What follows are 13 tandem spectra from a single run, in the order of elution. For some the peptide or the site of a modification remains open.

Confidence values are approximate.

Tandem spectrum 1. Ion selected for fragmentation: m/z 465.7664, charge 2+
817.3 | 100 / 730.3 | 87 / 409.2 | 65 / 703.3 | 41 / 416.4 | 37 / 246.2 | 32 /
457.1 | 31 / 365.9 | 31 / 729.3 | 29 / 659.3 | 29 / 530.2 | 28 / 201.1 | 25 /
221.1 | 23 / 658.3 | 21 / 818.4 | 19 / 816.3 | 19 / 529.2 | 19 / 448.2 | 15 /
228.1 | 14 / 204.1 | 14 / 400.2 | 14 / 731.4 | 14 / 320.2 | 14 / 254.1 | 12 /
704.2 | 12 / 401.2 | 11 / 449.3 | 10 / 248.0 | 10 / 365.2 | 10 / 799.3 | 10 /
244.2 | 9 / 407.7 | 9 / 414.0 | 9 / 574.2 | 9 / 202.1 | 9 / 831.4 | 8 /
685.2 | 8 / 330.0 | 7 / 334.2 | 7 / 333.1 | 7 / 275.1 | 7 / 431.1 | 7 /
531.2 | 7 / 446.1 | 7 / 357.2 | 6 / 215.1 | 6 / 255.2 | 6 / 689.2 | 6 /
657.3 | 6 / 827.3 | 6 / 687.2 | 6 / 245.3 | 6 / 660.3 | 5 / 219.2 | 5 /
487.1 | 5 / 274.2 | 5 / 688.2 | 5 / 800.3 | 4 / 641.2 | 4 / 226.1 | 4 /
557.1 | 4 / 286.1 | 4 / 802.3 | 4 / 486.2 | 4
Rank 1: VKEQLEGK
Match confidence: probable
Competing matches: nothing close
Residues the ladder does not order: G7-K8
Labelled peaks:
- y2, 204.1
- b2, 228.1
- y3, 333.1
- b3, 357.2
- y7^2, 416.4
- y4, 446.1
- prec-H2O^2, 457.1
- y5, 574.2
- y6-H2O, 685.2
- y6, 703.3
- y6+i, 704.2
- y7, 831.4

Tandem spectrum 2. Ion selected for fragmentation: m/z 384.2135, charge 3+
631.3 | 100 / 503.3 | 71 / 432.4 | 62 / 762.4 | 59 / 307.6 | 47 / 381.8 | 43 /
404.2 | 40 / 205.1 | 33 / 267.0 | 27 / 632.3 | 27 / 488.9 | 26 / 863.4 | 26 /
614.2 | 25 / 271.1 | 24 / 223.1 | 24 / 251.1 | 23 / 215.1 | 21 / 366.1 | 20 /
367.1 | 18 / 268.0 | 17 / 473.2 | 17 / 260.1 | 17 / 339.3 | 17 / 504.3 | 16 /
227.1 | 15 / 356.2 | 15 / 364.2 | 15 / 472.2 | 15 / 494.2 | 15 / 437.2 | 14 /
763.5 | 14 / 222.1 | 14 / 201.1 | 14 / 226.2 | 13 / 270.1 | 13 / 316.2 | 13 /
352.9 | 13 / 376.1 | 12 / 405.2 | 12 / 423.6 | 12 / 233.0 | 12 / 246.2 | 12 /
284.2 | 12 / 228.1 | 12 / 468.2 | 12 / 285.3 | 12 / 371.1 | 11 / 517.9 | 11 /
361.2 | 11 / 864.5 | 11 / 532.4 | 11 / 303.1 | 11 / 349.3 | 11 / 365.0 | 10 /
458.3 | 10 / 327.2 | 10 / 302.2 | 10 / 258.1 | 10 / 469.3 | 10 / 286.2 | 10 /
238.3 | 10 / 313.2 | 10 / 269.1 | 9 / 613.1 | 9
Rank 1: SSLTMQVTKR
Match confidence: secure
Competing matches: nothing close
Residues the ladder does not order: S2-L3, K9-R10
Labelled peaks:
- a3, 260.1
- b3-H2O, 270.1
- y2, 303.1
- y6^2, 381.8
- y3, 404.2
- y3+i, 405.2
- y7^2, 432.4
- y8^2 or b9^2, 488.9
- y4, 503.3
- y4+i, 504.3
- y9^2, 532.4
- y5, 631.3
- y5+i, 632.3
- y6, 762.4
- y6+i, 763.5
- y7, 863.4
- y7+i, 864.5

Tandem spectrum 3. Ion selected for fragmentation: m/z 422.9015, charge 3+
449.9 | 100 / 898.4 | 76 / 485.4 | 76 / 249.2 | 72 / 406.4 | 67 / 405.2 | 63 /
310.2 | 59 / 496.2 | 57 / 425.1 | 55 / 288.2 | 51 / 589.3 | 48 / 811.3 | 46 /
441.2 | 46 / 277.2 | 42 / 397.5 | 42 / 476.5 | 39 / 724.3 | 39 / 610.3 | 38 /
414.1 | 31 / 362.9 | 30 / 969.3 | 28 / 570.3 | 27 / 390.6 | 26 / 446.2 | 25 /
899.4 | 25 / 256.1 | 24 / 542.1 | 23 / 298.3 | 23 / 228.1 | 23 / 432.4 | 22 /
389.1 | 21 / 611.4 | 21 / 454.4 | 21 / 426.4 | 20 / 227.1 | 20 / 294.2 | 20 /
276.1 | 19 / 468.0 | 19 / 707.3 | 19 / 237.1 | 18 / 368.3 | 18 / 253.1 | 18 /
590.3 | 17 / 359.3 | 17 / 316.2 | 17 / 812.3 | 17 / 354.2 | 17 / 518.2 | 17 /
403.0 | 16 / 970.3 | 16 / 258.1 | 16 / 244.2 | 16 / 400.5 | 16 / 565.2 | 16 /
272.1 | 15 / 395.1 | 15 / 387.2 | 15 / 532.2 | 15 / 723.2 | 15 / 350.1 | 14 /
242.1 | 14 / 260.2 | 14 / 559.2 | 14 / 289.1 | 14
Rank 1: ALIASSNNAHIR
Match confidence: secure
Competing matches: nothing close
Residues the ladder does not order: A1-I3, I11-R12
Labelled peaks:
- b6^2, 272.1
- y2, 288.2
- b3, 298.3
- y6^2, 362.9
- y7^2, 406.4
- y3, 425.1
- y8^2, 449.9
- y9^2, 485.4
- y4, 496.2
- y5, 610.3
- y6-NH3, 707.3
- y6, 724.3
- y7, 811.3
- y7+i, 812.3
- y8, 898.4
- y8+i, 899.4
- y9, 969.3
- y9+i, 970.3

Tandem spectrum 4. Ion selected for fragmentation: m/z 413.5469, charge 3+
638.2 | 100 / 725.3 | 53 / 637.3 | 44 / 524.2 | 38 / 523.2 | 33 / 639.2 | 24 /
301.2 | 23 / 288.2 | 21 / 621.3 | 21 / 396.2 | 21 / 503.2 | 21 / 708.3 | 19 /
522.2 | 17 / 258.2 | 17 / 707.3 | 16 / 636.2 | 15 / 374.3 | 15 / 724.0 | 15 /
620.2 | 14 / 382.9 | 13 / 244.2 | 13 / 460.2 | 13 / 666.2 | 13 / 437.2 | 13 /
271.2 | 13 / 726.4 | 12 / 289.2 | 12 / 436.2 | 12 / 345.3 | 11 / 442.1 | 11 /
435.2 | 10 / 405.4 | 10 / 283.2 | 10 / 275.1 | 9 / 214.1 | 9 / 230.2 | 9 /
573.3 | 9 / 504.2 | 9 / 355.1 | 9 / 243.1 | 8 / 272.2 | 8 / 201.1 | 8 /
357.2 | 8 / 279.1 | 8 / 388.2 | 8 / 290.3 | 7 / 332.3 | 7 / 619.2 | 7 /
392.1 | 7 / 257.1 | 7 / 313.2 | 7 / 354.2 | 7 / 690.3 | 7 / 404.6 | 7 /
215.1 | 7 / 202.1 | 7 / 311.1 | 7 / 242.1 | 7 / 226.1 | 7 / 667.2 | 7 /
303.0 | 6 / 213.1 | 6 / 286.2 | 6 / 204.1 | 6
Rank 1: KDESIYDIQK
Match confidence: probable
Competing matches: nothing close
Residues the ladder does not order: K1-D2, E3-S4, Q9-K10
Labelled peaks:
- b2-H2O, 226.1
- b2, 244.2
- y2-H2O, 257.1
- y2-NH3, 258.2
- y2, 275.1
- b3-H2O, 355.1
- y3, 388.2
- b4-H2O, 442.1
- b4, 460.2
- y4, 503.2
- y4+i, 504.2
- b5, 573.3
- y5, 666.2
- y5+i, 667.2

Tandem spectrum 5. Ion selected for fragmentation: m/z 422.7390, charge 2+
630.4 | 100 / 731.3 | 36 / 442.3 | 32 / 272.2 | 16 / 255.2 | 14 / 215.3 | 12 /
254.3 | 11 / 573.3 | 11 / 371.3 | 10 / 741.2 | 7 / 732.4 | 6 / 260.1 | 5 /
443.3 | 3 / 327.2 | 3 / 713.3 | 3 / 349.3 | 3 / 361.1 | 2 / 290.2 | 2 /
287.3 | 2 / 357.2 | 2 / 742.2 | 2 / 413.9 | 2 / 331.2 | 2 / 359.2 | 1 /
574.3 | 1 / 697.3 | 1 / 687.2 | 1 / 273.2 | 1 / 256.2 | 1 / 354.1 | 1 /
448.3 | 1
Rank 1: LTGMAVPR
Match confidence: secure
Competing matches: nothing close
Residues the ladder does not order: G3-M4, V6-R8
Labelled peaks:
- b2, 215.3
- b3-H2O or y2-H2O, 254.3
- y2-NH3 or b3-NH3, 255.2
- y2 or b3, 272.2
- y3, 371.3
- y4, 442.3
- y4+i, 443.3
- b6 or y5, 573.3
- y6, 630.4
- y7-H2O, 713.3
- y7, 731.3
- y7+i, 732.4

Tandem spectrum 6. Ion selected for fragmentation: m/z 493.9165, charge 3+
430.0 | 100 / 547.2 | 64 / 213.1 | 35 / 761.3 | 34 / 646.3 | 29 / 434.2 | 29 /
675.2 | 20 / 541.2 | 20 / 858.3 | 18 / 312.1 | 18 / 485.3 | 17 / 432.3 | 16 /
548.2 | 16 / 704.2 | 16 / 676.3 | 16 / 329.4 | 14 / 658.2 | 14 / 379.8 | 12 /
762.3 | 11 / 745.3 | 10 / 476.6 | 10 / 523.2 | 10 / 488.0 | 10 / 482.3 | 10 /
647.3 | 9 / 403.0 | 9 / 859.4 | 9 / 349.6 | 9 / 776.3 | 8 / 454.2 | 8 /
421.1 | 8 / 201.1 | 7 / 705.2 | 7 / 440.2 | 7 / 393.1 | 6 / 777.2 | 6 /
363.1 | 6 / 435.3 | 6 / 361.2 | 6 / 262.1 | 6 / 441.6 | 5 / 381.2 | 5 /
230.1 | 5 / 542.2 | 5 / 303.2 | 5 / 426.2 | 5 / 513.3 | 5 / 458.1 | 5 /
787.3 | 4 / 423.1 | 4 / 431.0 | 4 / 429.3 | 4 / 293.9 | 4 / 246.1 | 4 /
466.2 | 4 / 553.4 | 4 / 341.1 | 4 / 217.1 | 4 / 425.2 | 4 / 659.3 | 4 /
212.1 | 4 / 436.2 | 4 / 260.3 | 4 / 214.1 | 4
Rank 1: RPSLSYTQDAWR
Match confidence: secure
Competing matches: nothing close
Residues the ladder does not order: R1-S3, W11-R12
Labelled peaks:
- b3, 341.1
- y2, 361.2
- b7^2, 403.0
- a4, 426.2
- y3, 432.3
- b4, 454.2
- prec-H2O^3, 488.0
- b5-H2O, 523.2
- b5, 541.2
- b5+i, 542.2
- y4, 547.2
- y4+i, 548.2
- y5-NH3, 658.2
- y5-NH3+i, 659.3
- y5, 675.2
- b6, 704.2
- b6+i, 705.2
- y6, 776.3
- b7-H2O, 787.3

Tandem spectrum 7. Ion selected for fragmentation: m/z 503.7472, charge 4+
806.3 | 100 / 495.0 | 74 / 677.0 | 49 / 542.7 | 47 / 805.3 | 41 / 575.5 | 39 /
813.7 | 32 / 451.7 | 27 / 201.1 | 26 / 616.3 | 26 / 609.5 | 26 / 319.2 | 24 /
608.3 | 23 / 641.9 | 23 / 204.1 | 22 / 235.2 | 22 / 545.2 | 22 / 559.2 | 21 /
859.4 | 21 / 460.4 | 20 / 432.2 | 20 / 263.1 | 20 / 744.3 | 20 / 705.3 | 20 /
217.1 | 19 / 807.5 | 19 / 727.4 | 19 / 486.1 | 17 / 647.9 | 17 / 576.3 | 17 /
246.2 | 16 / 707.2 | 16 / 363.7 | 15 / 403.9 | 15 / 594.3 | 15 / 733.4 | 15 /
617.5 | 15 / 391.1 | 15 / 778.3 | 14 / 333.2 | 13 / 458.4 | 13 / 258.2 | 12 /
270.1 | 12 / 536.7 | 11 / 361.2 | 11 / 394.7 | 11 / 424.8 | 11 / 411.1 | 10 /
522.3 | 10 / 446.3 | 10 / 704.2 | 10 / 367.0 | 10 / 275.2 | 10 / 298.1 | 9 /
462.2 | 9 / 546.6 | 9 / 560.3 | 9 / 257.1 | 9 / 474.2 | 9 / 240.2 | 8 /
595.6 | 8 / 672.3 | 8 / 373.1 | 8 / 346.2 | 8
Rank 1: ADTVC[Carbamidomethyl]IHGDGAHALTFAQK
Match confidence: secure
Competing matches: nothing close
Residues the ladder does not order: A1-T3, G8-D9, G10-H12, A13-L14, T15-F16, Q18-K19
Labelled peaks:
- y2-H2O, 257.1
- b3-H2O, 270.1
- y2, 275.2
- y3, 346.2
- y10^2, 522.3
- y15^3, 542.7
- y16^3, 575.5
- y5, 594.3
- y12^2, 608.3
- y13^2, 677.0
- y14^2, 733.4
- y7, 778.3
- y15^2, 813.7

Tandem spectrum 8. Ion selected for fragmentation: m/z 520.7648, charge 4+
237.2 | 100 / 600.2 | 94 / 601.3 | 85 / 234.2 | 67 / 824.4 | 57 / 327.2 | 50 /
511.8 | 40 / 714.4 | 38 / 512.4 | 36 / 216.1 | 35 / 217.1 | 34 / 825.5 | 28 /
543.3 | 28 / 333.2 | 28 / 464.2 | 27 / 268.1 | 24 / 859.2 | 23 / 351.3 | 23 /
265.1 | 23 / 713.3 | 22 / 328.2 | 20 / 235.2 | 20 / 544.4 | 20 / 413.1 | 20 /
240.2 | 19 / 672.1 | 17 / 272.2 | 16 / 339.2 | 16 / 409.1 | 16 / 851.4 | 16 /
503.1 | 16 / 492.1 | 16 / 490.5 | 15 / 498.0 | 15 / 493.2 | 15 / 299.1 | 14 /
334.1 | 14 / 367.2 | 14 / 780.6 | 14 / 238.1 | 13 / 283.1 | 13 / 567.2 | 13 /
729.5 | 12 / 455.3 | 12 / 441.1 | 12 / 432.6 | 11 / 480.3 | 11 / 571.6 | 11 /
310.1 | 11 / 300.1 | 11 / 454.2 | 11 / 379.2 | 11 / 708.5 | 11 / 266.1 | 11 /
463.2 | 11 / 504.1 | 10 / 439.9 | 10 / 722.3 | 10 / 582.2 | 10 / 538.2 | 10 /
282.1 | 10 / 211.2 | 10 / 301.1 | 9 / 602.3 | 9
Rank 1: TYVGTTDTVYKEALEHPR
Match confidence: secure
Competing matches: nothing close
Residues the ladder does not order: T1-Y2, G4-T6, T8-K11, A13-L14, P17-R18
Labelled peaks:
- a2, 237.2
- b2, 265.1
- y2, 272.2
- y3, 409.1
- y4, 538.2
- y11^2, 672.1
- y6, 722.3
- y12^2, 729.5
- y7, 851.4
- y15^2, 859.2

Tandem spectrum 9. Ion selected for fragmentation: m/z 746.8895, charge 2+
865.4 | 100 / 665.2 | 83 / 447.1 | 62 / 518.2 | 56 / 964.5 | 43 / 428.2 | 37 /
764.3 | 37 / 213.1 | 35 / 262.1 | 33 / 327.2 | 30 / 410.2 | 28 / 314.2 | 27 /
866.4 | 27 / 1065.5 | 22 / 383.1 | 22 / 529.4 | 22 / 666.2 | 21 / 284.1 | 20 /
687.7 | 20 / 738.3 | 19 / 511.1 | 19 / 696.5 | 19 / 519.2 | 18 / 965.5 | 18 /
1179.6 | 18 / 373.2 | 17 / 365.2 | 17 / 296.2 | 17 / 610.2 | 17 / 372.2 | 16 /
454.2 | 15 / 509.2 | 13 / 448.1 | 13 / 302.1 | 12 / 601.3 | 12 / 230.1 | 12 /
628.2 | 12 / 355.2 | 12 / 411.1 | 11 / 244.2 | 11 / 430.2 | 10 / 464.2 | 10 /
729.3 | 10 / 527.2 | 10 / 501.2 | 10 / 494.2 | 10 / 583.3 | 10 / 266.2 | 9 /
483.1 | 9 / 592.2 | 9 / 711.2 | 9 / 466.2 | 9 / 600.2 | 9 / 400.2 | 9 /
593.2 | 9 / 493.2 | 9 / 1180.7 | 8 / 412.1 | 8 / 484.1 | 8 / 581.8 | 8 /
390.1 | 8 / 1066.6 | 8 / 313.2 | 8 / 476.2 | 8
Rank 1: SRDVAISVFADANK
Match confidence: probable
Competing matches: nothing close
Residues the ladder does not order: S1-R2, D3-A5, I6-S7, D11-K14
Labelled peaks:
- b2, 244.2
- y3-H2O, 314.2
- a4 or y4-NH3, 430.2
- y4, 447.1
- y4+i, 448.1
- a5 or y5-NH3, 501.2
- b5-H2O, 511.1
- y5, 518.2
- y5+i, 519.2
- y6, 665.2
- y6+i, 666.2
- b7, 729.3
- y7, 764.3
- y9, 964.5
- y9+i, 965.5

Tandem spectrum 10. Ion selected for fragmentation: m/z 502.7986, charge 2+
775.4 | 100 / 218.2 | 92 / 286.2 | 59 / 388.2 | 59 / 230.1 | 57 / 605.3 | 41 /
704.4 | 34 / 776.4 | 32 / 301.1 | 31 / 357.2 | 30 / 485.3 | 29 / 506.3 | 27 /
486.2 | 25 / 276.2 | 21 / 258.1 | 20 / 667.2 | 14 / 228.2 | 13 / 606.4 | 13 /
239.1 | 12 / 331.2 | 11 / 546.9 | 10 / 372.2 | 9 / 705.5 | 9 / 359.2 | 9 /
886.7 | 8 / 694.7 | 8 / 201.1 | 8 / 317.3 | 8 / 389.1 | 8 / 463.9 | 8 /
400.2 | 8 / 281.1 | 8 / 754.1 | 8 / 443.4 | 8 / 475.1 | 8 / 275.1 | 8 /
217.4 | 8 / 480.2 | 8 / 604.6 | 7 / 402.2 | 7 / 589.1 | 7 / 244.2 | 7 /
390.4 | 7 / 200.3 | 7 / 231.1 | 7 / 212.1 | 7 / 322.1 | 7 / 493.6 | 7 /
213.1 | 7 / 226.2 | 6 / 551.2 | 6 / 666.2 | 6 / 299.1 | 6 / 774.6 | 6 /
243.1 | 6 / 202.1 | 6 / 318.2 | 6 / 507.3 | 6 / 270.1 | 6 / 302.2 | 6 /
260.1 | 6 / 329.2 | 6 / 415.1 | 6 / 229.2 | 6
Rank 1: TQAVVFAIR
Match confidence: secure
Competing matches: nothing close
Residues the ladder does not order: T1-Q2, A7-R9
Labelled peaks:
- b2-H2O, 212.1
- b2, 230.1
- y2-H2O, 270.1
- b3, 301.1
- y3, 359.2
- a4, 372.2
- y7^2, 388.2
- b4, 400.2
- y4, 506.3
- y4+i, 507.3
- y5, 605.3
- y5+i, 606.4
- y6, 704.4
- y6+i, 705.5
- y7, 775.4
- y7+i, 776.4

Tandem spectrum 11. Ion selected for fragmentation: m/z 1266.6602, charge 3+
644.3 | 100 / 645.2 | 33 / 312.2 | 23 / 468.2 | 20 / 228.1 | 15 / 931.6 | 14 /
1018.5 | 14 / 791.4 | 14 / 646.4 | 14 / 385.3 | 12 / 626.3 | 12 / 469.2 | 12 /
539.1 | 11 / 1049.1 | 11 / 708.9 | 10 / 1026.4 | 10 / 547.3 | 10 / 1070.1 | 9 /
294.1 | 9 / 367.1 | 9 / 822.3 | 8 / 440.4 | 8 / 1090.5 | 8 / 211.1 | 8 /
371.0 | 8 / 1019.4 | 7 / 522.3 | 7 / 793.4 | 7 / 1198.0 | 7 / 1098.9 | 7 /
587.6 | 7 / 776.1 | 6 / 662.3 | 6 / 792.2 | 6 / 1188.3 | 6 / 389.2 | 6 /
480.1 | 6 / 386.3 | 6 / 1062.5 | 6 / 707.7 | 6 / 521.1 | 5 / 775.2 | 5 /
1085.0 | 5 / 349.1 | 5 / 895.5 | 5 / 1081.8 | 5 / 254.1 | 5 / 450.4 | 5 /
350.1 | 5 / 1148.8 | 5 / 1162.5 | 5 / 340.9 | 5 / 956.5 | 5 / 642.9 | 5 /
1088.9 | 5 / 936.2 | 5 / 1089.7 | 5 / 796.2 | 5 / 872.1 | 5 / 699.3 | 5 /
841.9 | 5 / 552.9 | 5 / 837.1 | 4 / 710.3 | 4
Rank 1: VKPLTPPDRPVLSIEFANYGQAEWANLM[Oxidation]PGTEIK
Match confidence: probable
Competing matches: nothing close
Residues the ladder does not order: V1-K2, P3-P7, D8-F16, A17-A25, N26-L27, G30-T31, E32-K34
Labelled peaks:
- b2-NH3, 211.1
- b2, 228.1
- b7^2, 367.1
- y3, 389.2
- b5-NH3, 522.3
- y5, 547.3
- y6-H2O, 626.3
- y6, 644.3
- y6+i, 645.2
- y7, 791.4
- y7+i, 792.2
- b16^2, 895.5
- y9, 1018.5
- y9+i, 1019.4
- b19^2 or y19-NH3^2, 1070.1

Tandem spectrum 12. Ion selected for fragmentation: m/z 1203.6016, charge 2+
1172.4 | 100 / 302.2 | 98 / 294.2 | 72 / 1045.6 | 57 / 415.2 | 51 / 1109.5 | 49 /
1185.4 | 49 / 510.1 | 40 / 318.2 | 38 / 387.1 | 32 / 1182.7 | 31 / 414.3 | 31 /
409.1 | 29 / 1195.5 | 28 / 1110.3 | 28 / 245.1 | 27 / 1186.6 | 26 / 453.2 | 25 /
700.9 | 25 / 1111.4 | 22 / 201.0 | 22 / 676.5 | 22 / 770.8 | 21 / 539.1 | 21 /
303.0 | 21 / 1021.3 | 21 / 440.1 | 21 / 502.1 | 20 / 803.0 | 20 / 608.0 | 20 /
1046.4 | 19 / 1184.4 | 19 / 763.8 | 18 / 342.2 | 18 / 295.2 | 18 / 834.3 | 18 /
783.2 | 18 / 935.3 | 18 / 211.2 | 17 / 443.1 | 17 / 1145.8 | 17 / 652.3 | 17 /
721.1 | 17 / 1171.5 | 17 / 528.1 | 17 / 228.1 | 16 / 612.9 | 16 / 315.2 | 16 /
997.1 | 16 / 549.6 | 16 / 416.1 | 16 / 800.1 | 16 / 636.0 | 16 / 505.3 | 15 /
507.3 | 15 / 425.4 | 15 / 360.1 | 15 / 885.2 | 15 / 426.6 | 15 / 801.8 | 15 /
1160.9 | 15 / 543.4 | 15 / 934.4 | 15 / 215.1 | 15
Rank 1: TAEIINEYLHLPIVEM[Oxidation]DDFK
Match confidence: probable
Competing matches: nothing close
Residues the ladder does not order: T1-E3, N6-Y8, L9-H10, P12-V14, E15-D17, F19-K20
Labelled peaks:
- y2, 294.2
- b3, 302.2
- y3, 409.1
- b4, 415.2
- b4+i, 416.1
- b5-H2O, 510.1
- b5, 528.1
- y6-NH3, 783.2
- y6, 800.1
- b8, 934.4
- y9, 1109.5
- y9+i, 1110.3
- b10, 1184.4

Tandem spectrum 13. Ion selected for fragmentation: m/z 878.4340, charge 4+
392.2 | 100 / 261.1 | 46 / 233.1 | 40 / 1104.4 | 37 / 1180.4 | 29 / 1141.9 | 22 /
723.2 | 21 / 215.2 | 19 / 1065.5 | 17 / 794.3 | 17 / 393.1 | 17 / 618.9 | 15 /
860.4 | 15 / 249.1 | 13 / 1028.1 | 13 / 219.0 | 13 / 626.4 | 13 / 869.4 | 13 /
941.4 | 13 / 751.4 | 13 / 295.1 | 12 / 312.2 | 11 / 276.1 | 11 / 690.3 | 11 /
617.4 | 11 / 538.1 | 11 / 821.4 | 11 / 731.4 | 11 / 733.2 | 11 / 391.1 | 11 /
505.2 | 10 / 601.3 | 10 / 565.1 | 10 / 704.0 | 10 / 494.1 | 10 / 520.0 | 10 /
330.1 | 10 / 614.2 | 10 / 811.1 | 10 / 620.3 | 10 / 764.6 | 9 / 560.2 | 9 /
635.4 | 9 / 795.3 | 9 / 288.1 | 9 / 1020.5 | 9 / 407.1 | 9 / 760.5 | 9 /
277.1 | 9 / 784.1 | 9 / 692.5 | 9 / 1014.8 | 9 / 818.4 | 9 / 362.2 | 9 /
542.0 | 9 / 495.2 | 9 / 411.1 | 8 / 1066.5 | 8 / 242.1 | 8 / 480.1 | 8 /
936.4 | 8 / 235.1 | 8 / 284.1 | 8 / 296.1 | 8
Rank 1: TLGPEMWEALDGNIHTFVAGAGSGGTFAGTASFLK
Match confidence: uncertain
Competing matches: nothing close
Labelled peaks:
- b2, 215.2
- y7^2, 362.2
- y3, 407.1
- b5-H2O, 480.1
- y4, 494.1
- y5, 565.1
- y7, 723.2
- y8, 794.3
- y8+i, 795.3
- y9, 941.4

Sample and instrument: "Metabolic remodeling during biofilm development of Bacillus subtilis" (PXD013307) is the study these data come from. Derived from Bacillus subtilis subsp. subtilis NCIB 3610 = ATCC 6051 = DSM 10. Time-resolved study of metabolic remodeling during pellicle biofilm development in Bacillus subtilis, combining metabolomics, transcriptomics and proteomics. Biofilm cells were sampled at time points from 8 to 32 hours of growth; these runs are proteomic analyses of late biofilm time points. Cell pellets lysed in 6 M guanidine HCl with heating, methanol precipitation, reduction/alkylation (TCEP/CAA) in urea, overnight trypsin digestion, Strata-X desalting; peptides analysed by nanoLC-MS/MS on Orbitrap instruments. Conditions of this sample: strain: NCIB 3610; material: pellicle biofilm cells; time: 32 h. Peptides were generated by digestion with trypsin. Fragmentation by HCD. Low-resolution MS/MS; allow 0.5 m/z on fragment masses.